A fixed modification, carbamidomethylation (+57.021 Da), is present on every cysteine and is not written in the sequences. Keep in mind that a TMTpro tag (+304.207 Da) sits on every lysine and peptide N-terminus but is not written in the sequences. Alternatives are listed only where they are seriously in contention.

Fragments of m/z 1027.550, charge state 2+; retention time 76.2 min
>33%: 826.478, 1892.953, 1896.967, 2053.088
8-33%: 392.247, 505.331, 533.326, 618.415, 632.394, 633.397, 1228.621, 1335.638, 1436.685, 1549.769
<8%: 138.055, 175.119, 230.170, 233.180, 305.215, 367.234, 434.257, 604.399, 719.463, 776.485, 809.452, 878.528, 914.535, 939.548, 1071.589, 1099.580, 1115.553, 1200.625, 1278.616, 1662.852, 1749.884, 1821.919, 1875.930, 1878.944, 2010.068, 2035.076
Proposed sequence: SLLTGYCEPPTGVSLR
Estimated probability: 99%
Molecular formula: C84[13C]7H149N21[15N]2O28S; Monoisotopic mass: 2053.0839 Da; Matched intensity: 36%; Backbone bonds with an ion: 9 of 15; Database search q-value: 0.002; Peptide ends: one end was not made by the enzyme
Interpreted peaks: 826.478 [y8] | 1436.685 [y13] | 1228.621 [b8] | 1335.638 [y12] | 505.331 [b2] | 618.415 [b3] | 1549.769 [y14] | 392.247 [b1] | 809.452 [y8-NH3] | 719.463 [b4] | 1662.852 [y15] | 1115.553 [y10] | 175.119 [y1] | 939.548 [b6] | 1099.580 [b7] | 776.485 [b5] | 305.215 [whole tag] | 1278.616 [y11] | 1071.589 [a7] | 1200.625 [a8]

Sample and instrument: The sample derives from Rattus norvegicus. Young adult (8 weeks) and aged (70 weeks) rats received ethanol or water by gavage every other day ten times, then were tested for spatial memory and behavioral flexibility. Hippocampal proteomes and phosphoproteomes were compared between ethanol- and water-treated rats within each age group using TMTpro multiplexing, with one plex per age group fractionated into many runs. The sample: material: hippocampus; time: aged (70 weeks old at start); tmt mix: ethanol gavage and water gavage rats; fraction: 9. Enzyme used for proteolysis: trypsin. Instrument = Q Exactive HF.